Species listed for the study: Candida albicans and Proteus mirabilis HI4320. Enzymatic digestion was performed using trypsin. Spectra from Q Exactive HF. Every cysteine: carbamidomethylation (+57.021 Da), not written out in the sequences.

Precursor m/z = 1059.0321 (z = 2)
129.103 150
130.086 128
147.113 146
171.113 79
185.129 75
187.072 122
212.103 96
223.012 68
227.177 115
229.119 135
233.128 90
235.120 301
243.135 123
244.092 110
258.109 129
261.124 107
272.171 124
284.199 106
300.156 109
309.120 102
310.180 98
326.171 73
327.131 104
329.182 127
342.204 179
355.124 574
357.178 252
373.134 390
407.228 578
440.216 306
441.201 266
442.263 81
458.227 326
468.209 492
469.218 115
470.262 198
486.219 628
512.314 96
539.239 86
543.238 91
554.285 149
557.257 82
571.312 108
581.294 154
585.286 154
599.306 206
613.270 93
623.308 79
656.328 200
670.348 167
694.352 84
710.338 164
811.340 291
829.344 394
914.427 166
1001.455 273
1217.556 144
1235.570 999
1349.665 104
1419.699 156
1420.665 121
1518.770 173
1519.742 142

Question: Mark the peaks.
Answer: y1 at 147.113, y2 at 310.180, y3 at 407.228, y5 at 623.308, y6 at 710.338, y8 at 914.427, y9 at 1001.455, y11 at 1235.570, y13 at 1419.699, y14 at 1518.770, b2 at 187.072, b3 at 258.109, b4 at 373.134, b5 at 486.219, b6 at 599.306, y1-H2O at 129.103, y1-NH3 at 130.086, y11-H2O at 1217.556, b4-H2O at 355.124, b5-H2O at 468.209, b6-H2O at 581.294, a5 at 458.227, a6 at 571.312, internal VA at 171.113, internal AI at 185.129, internal LI at 227.177, internal DL at 229.119, internal PY-CO at 233.128, internal PH at 235.120, internal GAD at 244.092, internal PY at 261.124, internal IVA at 284.199, internal ADL at 300.156, internal DLI at 342.204, internal GADL at 357.178, internal PHSGFS at 613.270

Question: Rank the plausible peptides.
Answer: EGADLIVAIPHSGFSSEPYK
Probability correct: 0.99

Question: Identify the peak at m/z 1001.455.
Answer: The ion y9 accounts for m/z 1001.455: the last 9 residues (SGFSSEPYK), charge 1+.

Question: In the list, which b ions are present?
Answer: b2, b3, b4, b5 and b6.

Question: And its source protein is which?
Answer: 2',3'-cyclic-nucleotide 2'-phosphodiesterase/3'-nucleotidase (cpdB, B4F2Y1, Proteus mirabilis), residues 217 to 236.

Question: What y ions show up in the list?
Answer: y1, y2, y3, y5, y6, y8, y9, y11, y13 and y14.